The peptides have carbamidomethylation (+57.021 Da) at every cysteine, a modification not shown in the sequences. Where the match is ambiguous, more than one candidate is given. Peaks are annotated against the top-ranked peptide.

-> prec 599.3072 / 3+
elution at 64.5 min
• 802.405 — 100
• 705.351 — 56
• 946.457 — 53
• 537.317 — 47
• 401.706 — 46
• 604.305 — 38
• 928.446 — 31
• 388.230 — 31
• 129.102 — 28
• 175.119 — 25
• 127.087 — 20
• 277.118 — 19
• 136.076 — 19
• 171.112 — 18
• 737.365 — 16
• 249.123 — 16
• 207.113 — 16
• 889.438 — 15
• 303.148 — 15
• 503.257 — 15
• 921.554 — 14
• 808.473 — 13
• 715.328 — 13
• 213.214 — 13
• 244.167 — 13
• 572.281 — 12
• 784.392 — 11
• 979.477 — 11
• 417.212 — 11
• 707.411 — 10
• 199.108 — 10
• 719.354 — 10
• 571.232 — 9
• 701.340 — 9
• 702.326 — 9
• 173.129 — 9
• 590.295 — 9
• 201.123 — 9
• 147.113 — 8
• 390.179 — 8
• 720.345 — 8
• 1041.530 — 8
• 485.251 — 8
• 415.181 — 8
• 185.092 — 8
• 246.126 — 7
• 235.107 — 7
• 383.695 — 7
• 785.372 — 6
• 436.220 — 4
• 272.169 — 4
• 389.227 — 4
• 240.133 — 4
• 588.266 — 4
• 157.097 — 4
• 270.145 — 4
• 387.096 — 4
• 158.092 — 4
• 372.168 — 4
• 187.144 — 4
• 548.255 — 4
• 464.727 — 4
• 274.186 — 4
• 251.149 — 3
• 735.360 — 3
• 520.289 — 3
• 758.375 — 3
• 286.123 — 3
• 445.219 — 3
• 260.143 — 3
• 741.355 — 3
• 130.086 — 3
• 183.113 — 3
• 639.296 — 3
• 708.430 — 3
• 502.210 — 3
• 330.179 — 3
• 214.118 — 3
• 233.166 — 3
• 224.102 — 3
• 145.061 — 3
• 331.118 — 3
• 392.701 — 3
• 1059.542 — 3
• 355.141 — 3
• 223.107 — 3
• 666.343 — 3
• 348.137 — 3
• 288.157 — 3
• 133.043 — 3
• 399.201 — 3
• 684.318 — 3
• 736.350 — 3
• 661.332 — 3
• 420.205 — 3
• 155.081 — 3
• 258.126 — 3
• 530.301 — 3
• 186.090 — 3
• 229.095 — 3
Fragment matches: 145.06 = int(GS) | 157.10 = int(SP-CO) | 158.09 = y1-NH3 | 171.11 = int(IG) | 173.13 = int(SI-CO) | 175.12 = y1 | 183.11 = int(SI-H2O) | 185.09 = int(SP) | 199.11 = int(PT) | 201.12 = int(SI) | 207.11 = int(SF-CO) | 214.12 = int(NV) | 235.11 = int(SF) | 270.15 = int(SIS-H2O) | 274.19 = y2 | 286.12 = b2-NH3 | 288.16 = int(SIS) | 303.15 = b2 | 372.17 = b3-H2O | 388.23 = y3 | 390.18 = b3 | 392.70 = y7-H2O++ | 401.71 = y7++ | 415.18 = int(PTTD) | 417.21 = b7-NH3++ | 436.22 = y8-H2O++ | 445.22 = y8++ | 464.73 = y9-H2O++ | 485.25 = b4-H2O | 572.28 = b5-H2O | 590.30 = b5 | 604.31 = y5 | 705.35 = y6 | 719.35 = b6-H2O | 720.35 = b6-NH3 | 737.37 = b6 | 784.39 = y7-H2O | 785.37 = y7-NH3 | 802.41 = y7 | 889.44 = y8 | 928.45 = y9-H2O | 946.46 = y9 | 1041.53 = y10-H2O | 1059.54 = y10
Call: MK[Carbamyl]SISFIGSPTTDNVR [fairly confident, 85%]
PTMs: carbamylation on K2
Theoretical neutral mass: 1794.8934 Da
Explained intensity: 61%
Backbone bonds with an ion: 12 of 15
Protein match: Reelin (DPMN_004902, A0A9D4RW06)
Protein's organism: Dreissena polymorpha

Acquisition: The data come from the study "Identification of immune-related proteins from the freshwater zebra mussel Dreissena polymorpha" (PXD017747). Sample origin: Dreissena polymorpha. Protease: trypsin. Analysis was carried out on Q Exactive HF.